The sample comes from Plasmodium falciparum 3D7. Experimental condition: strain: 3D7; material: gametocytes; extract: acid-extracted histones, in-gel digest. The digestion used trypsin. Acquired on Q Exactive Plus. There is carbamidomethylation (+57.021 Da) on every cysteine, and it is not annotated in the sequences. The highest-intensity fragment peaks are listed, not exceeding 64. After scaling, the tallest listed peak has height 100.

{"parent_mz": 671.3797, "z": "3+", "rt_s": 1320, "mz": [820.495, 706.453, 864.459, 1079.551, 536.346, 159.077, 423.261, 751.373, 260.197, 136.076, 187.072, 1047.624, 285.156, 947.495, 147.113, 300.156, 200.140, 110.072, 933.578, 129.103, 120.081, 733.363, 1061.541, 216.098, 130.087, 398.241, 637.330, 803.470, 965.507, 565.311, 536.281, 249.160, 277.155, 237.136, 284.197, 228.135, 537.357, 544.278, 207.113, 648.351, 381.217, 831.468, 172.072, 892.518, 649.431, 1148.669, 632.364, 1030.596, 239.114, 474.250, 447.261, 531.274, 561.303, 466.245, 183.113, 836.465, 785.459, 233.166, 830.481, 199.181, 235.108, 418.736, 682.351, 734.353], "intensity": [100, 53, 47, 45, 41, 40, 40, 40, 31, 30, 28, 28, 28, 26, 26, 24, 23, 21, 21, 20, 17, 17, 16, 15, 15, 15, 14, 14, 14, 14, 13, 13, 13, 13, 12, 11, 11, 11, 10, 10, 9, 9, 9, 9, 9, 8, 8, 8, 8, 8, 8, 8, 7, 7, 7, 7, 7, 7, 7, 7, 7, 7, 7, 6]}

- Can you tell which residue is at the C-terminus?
  Lysine (K)

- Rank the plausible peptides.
  #1 DAIVHTNLTNINGILYLK: 99%

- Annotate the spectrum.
  immonium H at 110.07; y1-H2O at 129.10; y1-NH3 at 130.09; immonium Y at 136.08; y1 at 147.11; a2 at 159.08; internal NG at 172.07; b2 at 187.07; internal NL-CO at 200.14; internal TN at 216.10; internal NL at 228.14; internal VH at 237.14; internal HT at 239.11; internal LY-CO at 249.16; y2 at 260.20; internal LY at 277.16; internal AIV at 284.20; internal ING at 285.16; b3 at 300.16; b4-H2O at 381.22; internal INGI at 398.24; y3 at 423.26; internal GILY at 447.26; internal HTNL at 466.25; b9-H2O(2+) at 474.25; b10-H2O(2+) at 531.27; b5 at 536.28; y4 at 536.35; b6 at 637.33; y5 at 649.43; b13(2+) at 682.35; y6 at 706.45; b7-H2O at 733.36; b7-NH3 at 734.35; b7 at 751.37; y7-NH3 at 803.47; y7 at 820.50; a8 at 836.47; b8 at 864.46; y8 at 933.58; b9-H2O at 947.50; b9 at 965.51; y9-NH3 at 1030.60; y9 at 1047.62; b10-H2O at 1061.54; b10 at 1079.55; y10 at 1148.67

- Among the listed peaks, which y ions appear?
  y1, y2, y3, y4, y5, y6, y7, y8, y9 and y10.

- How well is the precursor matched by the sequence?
  The error is +3.5 ppm, given a calculated m/z of 671.3774.

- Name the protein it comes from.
  Gametocyte surface protein P230 (PFS230, P68874), residues 1486 to 1503.

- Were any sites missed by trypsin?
  Missed sites: 0.